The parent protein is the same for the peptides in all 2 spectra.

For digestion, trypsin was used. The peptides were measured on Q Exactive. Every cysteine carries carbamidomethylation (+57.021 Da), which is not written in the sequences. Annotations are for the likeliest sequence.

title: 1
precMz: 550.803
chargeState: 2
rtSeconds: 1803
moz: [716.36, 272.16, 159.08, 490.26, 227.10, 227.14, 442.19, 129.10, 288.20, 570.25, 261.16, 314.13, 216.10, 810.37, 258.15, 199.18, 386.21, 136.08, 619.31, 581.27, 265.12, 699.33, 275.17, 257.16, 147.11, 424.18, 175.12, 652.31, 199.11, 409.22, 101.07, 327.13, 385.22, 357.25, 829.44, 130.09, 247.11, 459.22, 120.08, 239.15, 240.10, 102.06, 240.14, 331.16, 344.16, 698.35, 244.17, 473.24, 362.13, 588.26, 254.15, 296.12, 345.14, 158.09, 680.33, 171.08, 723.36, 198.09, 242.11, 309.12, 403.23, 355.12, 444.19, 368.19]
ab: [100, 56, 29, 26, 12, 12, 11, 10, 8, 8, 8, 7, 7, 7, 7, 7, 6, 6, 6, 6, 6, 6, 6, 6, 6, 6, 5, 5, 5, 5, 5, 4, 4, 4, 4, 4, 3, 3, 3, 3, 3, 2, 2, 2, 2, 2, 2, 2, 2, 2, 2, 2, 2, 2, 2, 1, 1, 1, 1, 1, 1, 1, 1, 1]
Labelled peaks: 101.07 [Q immonium], 102.06 [E immonium], 129.10 [y1-H2O], 130.09 [y1-NH3], 147.11 [y1], 159.08 [b2], 198.09 [int SQ-H2O], 199.11 [int PE-CO], 216.10 [int SQ], 227.10 [int PE], 244.17 [a3], 254.15 [b3-H2O], 257.16 [y2-H2O], 258.15 [y2-NH3], 272.16 [b3], 275.17 [y2], 296.12 [int PES-H2O], 314.13 [int PES], 327.13 [int ESQ-H2O], 344.16 [int SQQ], 345.14 [int ESQ], 385.22 [y3-H2O], 386.21 [y3-NH3], 403.23 [y3], 442.19 [int PESQ], 473.24 [y4-NH3], 490.26 [y4], 570.25 [int PESQQ], 619.31 [y5], 698.35 [y6-H2O], 699.33 [y6-NH3], 716.36 [y6], 829.44 [y7]
ID: TGLIPESQQK [almost certain]
Likely co-fragmented peptide: EYSAAGDSFR (2+), giving 175.12 [y1], 409.22 [y3], 581.27 [y5], 652.31 [y6], 810.37 [y8]

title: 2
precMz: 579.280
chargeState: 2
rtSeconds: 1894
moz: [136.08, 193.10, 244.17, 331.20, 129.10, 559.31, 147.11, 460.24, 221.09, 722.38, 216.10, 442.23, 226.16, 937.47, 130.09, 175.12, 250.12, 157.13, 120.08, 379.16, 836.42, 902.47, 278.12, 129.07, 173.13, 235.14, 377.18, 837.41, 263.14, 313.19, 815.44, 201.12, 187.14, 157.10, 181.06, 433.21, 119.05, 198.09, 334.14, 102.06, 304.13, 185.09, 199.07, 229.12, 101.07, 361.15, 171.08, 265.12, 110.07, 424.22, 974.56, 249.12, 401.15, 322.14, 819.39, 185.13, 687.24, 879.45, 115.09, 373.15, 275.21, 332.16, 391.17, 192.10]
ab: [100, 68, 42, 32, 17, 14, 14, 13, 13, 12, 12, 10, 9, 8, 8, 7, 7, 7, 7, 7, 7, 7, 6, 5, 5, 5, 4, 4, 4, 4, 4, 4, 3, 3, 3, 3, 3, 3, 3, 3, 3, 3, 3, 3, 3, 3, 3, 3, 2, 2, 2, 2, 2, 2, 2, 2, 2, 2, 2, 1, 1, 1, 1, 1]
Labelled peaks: 102.06 [E immonium], 129.10 [y1-H2O], 130.09 [y1-NH3], 136.08 [Y immonium], 147.11 [y1], 157.10 [int SP-CO], 185.09 [int SP], 193.10 [a2], 198.09 [int TN-H2O], 201.12 [int VE-CO], 216.10 [int TN], 221.09 [b2], 226.16 [y2-H2O], 229.12 [int VE], 235.14 [int YV-CO], 244.17 [y2], 250.12 [int NY-CO], 263.14 [int YV], 265.12 [int YT], 278.12 [int NY], 304.13 [b3-H2O], 313.19 [y3-H2O], 322.14 [b3], 331.20 [y3], 361.15 [int YTN-H2O], 377.18 [int NYV], 379.16 [int YTN], 442.23 [y4-H2O], 460.24 [y4], 559.31 [y5], 722.38 [y6], 819.39 [y7-NH3], 836.42 [y7], 937.47 [y8]
ID: GYTNYVESPK [almost certain]

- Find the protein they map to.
  Sodium/glutamate symporter (HMPREF9195_01353, A0AA87NSY3, Treponema medium).

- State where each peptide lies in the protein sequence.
  GYTNYVESPK (189-198), TGLIPESQQK (206-215).

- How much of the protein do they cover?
  They account for 20 of the protein's 451 residues (4%).